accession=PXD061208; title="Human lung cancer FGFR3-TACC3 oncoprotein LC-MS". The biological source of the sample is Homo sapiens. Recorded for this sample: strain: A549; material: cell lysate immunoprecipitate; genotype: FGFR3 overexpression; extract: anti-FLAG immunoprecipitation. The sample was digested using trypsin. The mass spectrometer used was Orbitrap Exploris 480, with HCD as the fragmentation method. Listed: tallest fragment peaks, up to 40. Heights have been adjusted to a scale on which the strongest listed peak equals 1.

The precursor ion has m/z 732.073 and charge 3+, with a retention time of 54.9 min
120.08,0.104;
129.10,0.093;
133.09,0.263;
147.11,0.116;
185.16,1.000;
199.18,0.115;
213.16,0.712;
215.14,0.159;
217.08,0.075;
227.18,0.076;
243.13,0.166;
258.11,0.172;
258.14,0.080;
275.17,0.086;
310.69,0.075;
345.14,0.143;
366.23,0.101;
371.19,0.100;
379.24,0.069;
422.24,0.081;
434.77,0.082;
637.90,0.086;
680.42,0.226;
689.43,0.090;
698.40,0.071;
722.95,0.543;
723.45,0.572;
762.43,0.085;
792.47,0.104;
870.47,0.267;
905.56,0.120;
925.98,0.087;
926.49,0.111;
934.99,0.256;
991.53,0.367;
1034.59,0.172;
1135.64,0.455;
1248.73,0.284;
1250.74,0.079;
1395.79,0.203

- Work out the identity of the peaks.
  147.11 (y1), 275.17 (y2), 422.24 (y3), 792.47 (y6), 905.56 (y7), 1034.59 (y8), 1135.64 (y9), 1248.73 (y10), 1395.79 (y11), 698.40 (y11++), 762.43 (y12++), 870.47 (y14++), 934.99 (y15++), 991.53 (y16++), 213.16 (b2), 129.10 (y1-H2O), 258.14 (y2-NH3), 925.98 (y15-H2O++), 185.16 (a2), 199.18 (internal LL-CO), 215.14 (internal LT), 217.08 (internal ES), 227.18 (internal LL), 243.13 (internal LE), 258.11 (internal EQ), 345.14 (internal SEQ), 120.08 (imm. F)

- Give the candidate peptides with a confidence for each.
  VLLESEQFLTELTRLFQK 99%

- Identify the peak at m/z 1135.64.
  Peak m/z 1135.64 -> y9: the last 9 residues (TELTRLFQK), charge 1+.

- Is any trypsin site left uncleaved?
  1; cleavage was missed after R14.